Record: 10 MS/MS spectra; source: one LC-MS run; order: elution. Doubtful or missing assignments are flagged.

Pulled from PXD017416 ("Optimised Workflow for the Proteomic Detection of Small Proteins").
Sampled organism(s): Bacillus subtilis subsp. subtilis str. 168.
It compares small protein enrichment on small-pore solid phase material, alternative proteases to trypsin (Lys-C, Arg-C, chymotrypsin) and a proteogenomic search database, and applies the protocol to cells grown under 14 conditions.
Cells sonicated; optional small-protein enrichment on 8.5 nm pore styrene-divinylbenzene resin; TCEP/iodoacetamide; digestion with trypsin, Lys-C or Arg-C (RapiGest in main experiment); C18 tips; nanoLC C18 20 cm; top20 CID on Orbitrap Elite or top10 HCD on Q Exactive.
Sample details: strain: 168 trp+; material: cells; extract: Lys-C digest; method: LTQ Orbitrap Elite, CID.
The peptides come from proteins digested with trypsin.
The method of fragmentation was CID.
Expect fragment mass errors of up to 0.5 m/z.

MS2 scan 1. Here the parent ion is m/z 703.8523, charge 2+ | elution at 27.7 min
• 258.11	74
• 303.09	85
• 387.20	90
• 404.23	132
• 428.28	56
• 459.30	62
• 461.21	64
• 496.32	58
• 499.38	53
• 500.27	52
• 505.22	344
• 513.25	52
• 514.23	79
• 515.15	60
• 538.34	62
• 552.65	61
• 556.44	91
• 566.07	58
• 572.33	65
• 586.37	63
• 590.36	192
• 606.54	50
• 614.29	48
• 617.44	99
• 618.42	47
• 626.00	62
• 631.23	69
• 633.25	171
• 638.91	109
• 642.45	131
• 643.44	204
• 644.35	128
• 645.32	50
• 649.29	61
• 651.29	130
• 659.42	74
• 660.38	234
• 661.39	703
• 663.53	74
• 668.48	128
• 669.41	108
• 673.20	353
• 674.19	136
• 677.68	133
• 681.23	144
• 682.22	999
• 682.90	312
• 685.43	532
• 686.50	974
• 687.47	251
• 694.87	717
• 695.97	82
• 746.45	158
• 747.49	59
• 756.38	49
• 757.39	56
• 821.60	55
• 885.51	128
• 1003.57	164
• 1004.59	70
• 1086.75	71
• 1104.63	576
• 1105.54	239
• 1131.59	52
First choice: MK[Carbamyl]TEQLQTEQK (65%) or [Carbamyl]-MKTEQLQTEQK (20%) or something else (15%)
From protein: Ribose import permease protein RbsC (rbsC, P36948)
Species: Bacillus subtilis
Fragment matches, taking the likeliest candidate: precursor-H2O++ (694.87) | b5+ (661.39) | y9+ (1104.63) | y4+ (505.22) | y9+ iso1 (1105.54) | y5+ or a5+ (633.25) | y8+ or b8+ (1003.57) | y6+ (746.45) | y3+ or b3+ (404.23) | b7-NH3+ (885.51) | b3-NH3+ or y3-NH3+ (387.20) | b2+ (303.09) | y2-NH3+ (258.11) | y6+ iso1 (747.49) | b6-NH3+ (757.39) | b6-H2O+ (756.38)

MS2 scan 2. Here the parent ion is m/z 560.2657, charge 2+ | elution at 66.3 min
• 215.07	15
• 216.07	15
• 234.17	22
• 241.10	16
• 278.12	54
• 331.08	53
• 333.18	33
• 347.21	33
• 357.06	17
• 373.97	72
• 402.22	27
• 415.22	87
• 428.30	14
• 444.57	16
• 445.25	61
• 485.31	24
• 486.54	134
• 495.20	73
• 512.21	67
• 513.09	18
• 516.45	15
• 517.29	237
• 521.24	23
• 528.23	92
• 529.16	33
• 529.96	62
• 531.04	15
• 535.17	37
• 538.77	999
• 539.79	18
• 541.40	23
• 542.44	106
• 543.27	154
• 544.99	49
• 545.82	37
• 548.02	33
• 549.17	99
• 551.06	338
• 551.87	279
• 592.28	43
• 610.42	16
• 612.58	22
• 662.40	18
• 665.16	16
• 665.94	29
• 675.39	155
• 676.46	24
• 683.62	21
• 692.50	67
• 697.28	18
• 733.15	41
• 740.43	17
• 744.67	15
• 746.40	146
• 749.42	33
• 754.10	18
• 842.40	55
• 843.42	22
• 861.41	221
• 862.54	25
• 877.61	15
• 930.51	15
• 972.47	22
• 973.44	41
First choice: [Carbamyl]-SQDAFLHMK (85%) or something else (15%)
Mass error: -0.9 ppm
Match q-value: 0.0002
From protein: Quinol oxidase subunit 1 (qoxB, P34956)
Species: Bacillus subtilis
Fragment matches: precursor-H2O++ (551.06) | y7+ (861.41) | y5+ (675.39) | y6+ (746.40) | y4+ (528.23) | y3+ (415.22) | b4+ (445.25) | b7+ (842.40) | y2+ (278.12) | b5+ (592.28) | b8+ (973.44) | y4+ iso1 (529.16) | y7+ iso1 (862.54) | y5+ iso1 (676.46) | y8-NH3+ (972.47)

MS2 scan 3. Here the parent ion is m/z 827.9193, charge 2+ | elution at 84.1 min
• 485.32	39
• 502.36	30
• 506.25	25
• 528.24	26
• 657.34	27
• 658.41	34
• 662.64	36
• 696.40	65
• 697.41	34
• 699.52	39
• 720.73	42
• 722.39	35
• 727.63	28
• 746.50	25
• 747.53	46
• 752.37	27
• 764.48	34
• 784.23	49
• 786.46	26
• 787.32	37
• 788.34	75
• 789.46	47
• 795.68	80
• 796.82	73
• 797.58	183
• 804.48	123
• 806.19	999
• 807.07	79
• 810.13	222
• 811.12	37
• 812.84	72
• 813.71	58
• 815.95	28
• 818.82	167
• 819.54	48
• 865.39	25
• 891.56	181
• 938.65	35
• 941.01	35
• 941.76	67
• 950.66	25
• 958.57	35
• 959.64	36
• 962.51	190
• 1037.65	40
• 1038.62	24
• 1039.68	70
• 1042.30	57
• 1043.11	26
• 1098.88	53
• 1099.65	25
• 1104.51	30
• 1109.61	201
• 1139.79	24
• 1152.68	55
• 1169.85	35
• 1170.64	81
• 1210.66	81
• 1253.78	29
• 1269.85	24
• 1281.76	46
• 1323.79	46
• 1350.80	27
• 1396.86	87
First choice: [Carbamyl]-SKDATFASGTLDLSAK (45%) or SK[Carbamyl]DATFASGTLDLSAK (45%) or something else (10%)
From protein: Major biofilm matrix component (tasA, P54507)
Species: Bacillus subtilis
Fragment matches, taking the likeliest candidate: y11+ (1109.61) | y10+ (962.51) | y9+ (891.56) | precursor-H2O++ (818.82) | y8+ (804.48) | y14+ (1396.86) | y12+ (1210.66) | y13+ (1281.76) | y7+ (747.53) | b7+ (764.48) | b11-H2O+ (1104.51) | b13+ (1350.80) | b5-H2O+ (528.24) | y8-H2O+ (786.46)

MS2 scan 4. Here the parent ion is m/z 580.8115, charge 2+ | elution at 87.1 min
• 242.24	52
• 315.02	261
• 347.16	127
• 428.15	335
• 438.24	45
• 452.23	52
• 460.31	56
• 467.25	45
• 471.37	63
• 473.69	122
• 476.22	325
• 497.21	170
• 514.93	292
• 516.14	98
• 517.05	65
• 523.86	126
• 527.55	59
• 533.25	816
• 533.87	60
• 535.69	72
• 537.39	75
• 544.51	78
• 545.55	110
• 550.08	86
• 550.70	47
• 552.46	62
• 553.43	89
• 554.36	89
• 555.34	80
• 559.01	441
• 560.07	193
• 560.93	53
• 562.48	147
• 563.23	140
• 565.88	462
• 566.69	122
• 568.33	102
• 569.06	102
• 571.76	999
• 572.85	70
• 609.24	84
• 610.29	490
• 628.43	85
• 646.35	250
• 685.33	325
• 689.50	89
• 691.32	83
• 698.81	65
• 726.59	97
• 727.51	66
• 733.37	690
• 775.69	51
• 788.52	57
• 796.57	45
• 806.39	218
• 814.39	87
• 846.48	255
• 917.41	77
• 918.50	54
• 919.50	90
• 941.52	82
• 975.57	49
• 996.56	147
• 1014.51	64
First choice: [Carbamyl]-AAELSLGETVK (85%) or something else (15%)
Mass error: -0.0 ppm
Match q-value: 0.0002
From protein: Sulfate adenylyltransferase (sat, O34764)
Species: Bacillus subtilis
Fragment matches: precursor-H2O++ (571.76) | y5+ (533.25) | y7+ (733.37) | b6-H2O+ (610.29) | b4+ (428.15) | y4+ (476.22) | b7+ (685.33) | y10-H2O++ (514.93) | b3+ (315.02) | y8+ (846.48) | y6+ (646.35) | b5-H2O+ (497.21) | y3+ (347.16) | y10++ (523.86) | b8+ (814.39) | b10+ (1014.51) | y9+ (975.57)

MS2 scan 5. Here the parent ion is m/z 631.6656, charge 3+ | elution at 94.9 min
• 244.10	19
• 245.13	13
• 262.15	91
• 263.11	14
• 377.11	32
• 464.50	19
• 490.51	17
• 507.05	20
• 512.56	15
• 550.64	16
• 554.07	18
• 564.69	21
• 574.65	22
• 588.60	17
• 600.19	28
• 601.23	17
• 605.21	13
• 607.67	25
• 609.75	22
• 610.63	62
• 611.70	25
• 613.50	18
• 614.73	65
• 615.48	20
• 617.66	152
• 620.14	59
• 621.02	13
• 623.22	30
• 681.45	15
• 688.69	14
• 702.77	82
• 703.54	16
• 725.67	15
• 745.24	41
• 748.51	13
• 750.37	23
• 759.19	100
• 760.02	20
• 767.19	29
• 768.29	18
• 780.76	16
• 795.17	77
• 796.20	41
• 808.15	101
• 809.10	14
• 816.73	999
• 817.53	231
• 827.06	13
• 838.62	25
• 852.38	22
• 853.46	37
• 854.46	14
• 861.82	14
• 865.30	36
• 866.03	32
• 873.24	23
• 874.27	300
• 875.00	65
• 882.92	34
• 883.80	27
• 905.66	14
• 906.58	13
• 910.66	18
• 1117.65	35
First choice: [Carbamyl]-SIRSRVANISEFLDDK (70%) or something else (30%)
Fragment matches: b14++ (816.73) | b15++ (874.27) | y11-NH3++ (617.66) | b13++ (759.19) | y2+ (262.15) | b12++ (702.77) | y7+ (853.46) | y3+ (377.11) | y7+ iso1 (854.46)

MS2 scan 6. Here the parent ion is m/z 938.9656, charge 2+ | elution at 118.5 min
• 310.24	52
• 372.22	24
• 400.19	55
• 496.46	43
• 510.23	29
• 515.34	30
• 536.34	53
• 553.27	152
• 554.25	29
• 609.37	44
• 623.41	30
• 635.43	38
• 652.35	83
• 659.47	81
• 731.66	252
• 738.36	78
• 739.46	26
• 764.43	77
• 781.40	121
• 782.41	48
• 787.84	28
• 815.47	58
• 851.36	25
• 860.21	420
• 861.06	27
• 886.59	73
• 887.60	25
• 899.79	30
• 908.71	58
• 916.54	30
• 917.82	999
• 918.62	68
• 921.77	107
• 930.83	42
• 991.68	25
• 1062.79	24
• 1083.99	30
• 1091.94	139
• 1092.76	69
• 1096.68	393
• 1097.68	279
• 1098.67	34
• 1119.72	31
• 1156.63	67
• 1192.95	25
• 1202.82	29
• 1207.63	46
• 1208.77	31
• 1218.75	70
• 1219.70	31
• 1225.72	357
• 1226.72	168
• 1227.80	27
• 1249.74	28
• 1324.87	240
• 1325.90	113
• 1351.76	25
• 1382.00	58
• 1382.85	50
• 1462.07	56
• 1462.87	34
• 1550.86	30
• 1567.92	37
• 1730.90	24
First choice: [Carbamyl]-DGSLHVEPIAGVYWYK (80%) or something else (20%)
Fragment matches: y15++ (860.21) | y9+ (1096.68) | y10+ (1225.72) | y9+ iso1 (1097.68) | y12++ (731.66) | y11+ (1324.87) | y10+ iso1 (1226.72) | b5+ (553.27) | b7+ (781.40) | y11+ iso1 (1325.90) | b6+ (652.35) | y4+ (659.47) | y7+ (886.59) | b12+ (1218.75) | y6+ (815.47) | y2+ (310.24) | b7+ iso1 (782.41) | y10-H2O+ (1207.63) | y3+ (496.46) | b14+ (1567.92) | b11+ (1119.72) | b12+ iso1 (1219.70) | b5+ iso1 (554.25) | b9+ (991.68) | y7+ iso1 (887.60) | b10+ (1062.79) | b15+ (1730.90)

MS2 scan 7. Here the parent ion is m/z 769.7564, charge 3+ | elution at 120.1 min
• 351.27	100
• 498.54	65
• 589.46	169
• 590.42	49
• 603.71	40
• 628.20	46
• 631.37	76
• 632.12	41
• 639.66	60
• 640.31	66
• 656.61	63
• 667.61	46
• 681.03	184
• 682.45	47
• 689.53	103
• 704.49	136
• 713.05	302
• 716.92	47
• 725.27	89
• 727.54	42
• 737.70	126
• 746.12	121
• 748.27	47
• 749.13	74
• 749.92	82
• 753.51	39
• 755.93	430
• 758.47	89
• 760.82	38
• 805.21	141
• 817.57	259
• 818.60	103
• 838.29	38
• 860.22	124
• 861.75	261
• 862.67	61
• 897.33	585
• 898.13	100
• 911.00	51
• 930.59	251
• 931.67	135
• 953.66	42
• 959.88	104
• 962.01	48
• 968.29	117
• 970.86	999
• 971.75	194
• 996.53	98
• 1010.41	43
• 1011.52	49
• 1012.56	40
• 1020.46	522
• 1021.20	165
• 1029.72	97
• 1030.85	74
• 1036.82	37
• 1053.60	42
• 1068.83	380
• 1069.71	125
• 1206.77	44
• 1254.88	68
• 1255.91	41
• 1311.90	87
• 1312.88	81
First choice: [Carbamyl]-KPVFAIC[Carbamidomethyl]HGPQVLIDTDLLK (70%) or K[Carbamyl]PVFAIC[Carbamidomethyl]HGPQVLIDTDLLK (15%)
From protein: Putative cysteine protease YraA (yraA, O06006)
Species: Bacillus subtilis
Fragment matches, taking the likeliest candidate: y17++ (970.86) | y16++ (897.33) | y18++ (1020.46) | y19++ (1068.83) | y19+++ (713.05) | y15++ (861.75) | y7+ (817.57) | y8+ (930.59) | y5+ (589.46) | y14++ (805.21) | y6+ (704.49) | y8+ iso1 (931.67) | b15++ (860.22) | b13++ (746.12) | b17++ (968.29) | y7+ iso1 (818.60) | b12++ (689.53) | b3-NH3+ (351.27) | b8+ (996.53) | y9+ (1029.72) | y13++ (725.27) | y12+ (1311.90) | y12+ iso1 (1312.88) | y9+ iso1 (1030.85) | y11+ (1254.88) | y12++ (656.61) | y5+ iso1 (590.42) | b6-NH3+ (682.45) | y11++ (628.20) | b9+ (1053.60) | y11+ iso1 (1255.91)

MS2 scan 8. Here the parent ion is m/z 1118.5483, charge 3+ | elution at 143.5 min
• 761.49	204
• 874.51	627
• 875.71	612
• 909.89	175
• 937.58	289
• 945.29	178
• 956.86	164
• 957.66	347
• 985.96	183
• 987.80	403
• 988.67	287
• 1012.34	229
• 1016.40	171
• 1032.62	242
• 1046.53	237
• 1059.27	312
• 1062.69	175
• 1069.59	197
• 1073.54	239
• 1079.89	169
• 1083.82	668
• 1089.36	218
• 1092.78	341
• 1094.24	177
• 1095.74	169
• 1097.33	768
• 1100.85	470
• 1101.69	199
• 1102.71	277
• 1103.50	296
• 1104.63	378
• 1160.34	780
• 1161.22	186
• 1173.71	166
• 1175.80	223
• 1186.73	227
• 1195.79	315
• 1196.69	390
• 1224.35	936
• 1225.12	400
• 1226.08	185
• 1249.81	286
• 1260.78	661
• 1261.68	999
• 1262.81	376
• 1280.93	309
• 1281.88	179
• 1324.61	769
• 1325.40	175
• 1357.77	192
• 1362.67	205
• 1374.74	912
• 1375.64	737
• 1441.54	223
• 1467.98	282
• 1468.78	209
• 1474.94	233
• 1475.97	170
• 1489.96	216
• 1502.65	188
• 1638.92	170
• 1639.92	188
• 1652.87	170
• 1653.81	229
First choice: LSAFWTSLGAPNRLADYDINDEQLDTIADK with an M+1 precursor (60%) or LSAFWTSLGAPNRLADYDIN[Deamidated]DEQLDTIADK (15%) or LSAFWTSLGAPN[Deamidated]RLADYDINDEQLDTIADK (5%) or something else (20%)
Fragment matches, taking the likeliest candidate: y11+ (1261.68) | y22++ (1224.35) | y12+ or y25++ (1374.74) | y20++ (1160.34) | y24++ (1324.61) | y11+ iso1 (1262.81) | y21++ (1195.79) | y23++ (1280.93) | b20++ or a11+ (1103.50) | y26++ (1467.98) | y9+ (1032.62) | b19++ (1046.53) | y14+ (1652.87)

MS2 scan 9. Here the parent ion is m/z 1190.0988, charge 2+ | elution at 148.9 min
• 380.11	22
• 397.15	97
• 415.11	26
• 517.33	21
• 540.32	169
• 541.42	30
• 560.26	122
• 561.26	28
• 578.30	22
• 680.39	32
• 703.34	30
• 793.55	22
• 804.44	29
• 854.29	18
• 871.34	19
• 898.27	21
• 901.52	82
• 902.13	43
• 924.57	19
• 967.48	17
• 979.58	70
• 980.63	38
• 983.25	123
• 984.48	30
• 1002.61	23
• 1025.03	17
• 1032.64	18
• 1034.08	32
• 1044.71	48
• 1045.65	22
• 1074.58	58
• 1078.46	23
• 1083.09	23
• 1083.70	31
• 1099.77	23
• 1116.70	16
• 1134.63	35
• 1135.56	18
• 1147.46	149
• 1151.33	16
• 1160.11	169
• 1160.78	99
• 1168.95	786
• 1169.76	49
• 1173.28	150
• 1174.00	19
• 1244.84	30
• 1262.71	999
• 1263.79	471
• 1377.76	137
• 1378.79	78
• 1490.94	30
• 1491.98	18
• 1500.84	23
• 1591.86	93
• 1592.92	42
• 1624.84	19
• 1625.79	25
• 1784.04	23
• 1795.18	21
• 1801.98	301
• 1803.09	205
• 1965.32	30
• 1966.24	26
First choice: [Carbamyl]-GNVTYPITIDPSVWIFDDRK (80%) or something else (20%)
Fragment matches: y10+ (1262.71) | y10+ iso1 (1263.79) | y15+ (1801.98) | y15+ iso1 (1803.09) | y11+ (1377.76) | y16++ (983.25) | b5-H2O+ (560.26) | b4-H2O+ (397.15) | y13+ (1591.86) | y15++ (901.52) | y11+ iso1 (1378.79) | y7+ (979.58) | y13+ iso1 (1592.92) | y7+ iso1 (980.63) | y5+ (680.39) | y12+ (1490.94) | y10-H2O+ (1244.84) | b4+ (415.11) | y18++ (1083.09) | b9+ (1002.61) | y15-H2O+ (1784.04) | y6+ (793.55) | b5+ (578.30) | y12+ iso1 (1491.98)

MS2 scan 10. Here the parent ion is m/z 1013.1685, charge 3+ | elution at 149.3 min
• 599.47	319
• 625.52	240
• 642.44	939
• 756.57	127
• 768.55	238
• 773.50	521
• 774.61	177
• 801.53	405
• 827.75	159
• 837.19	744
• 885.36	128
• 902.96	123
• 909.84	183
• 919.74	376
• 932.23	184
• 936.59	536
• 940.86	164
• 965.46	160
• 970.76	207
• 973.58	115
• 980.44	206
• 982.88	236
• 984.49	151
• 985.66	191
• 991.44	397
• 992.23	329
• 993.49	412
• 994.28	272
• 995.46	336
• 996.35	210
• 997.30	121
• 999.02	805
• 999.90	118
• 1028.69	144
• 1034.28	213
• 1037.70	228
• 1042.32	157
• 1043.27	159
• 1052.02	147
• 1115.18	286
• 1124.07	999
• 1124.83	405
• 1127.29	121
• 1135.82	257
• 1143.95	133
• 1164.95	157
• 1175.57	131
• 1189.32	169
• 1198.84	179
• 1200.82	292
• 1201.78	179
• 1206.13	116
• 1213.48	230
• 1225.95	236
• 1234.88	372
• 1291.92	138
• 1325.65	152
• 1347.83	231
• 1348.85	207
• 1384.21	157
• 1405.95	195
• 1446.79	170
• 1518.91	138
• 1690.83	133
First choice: VELNNPTPYFTELTAFYTYMPINK[Carbamyl]K (90%)
Mass error: -3.5 ppm
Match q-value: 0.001
From protein: Oligopeptide ABC transporter substrate-binding protein OppA (oppA, A0A6M4JM05)
Species: Bacillus subtilis
Fragment matches: b19-H2O++ (1124.07) | y5+ (642.44) | b15-H2O++ (837.19) | y7+ (936.59) | y6+ (773.50) | b14-H2O++ (801.53) | b16++ (919.74) | y20++ (1234.88) | y9+ (1200.82) | y18++ (1135.82) | y5-NH3+ (625.52) | b7+ (768.55) | y10+ (1347.83) | y8+ (1037.70) | y24+++ (980.44) | y15++ (932.23) | y9+ iso1 (1201.78) | b20++ (1198.84) | y6+ iso1 (774.61) | b9+ (1028.69) | b13+ (1518.91) | y21++ (1291.92) | b15+ (1690.83) | b10+ (1175.57) | y6-NH3+ (756.57)